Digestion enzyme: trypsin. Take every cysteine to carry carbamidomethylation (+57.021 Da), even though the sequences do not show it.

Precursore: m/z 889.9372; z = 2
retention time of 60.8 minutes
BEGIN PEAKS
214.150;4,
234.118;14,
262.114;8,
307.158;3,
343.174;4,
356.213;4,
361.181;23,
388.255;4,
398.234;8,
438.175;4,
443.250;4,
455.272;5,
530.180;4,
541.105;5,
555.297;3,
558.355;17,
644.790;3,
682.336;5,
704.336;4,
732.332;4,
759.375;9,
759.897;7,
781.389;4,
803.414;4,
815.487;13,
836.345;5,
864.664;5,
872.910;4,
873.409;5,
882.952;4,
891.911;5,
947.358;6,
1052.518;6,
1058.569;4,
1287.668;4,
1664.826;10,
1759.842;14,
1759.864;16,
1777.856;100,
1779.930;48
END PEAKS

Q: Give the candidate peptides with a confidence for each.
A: NFVMDNNEGSLGLAGLK
P(correct): 99%
Alternative assignments: none found

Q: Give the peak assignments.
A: a2 = 234.118 | b2 = 262.114 | b3-H2O = 343.174 | b3 = 361.181 | y4 = 388.255 | y6 = 558.355 | y15²⁺ = 759.375 | y9 = 815.487 | b8-NH3 = 947.358 | y11 = 1058.569 | y16 = 1664.826

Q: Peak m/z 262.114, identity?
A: m/z: 262.114 | Ion: b2 | Description: the first 2 residues (NF), charge 1+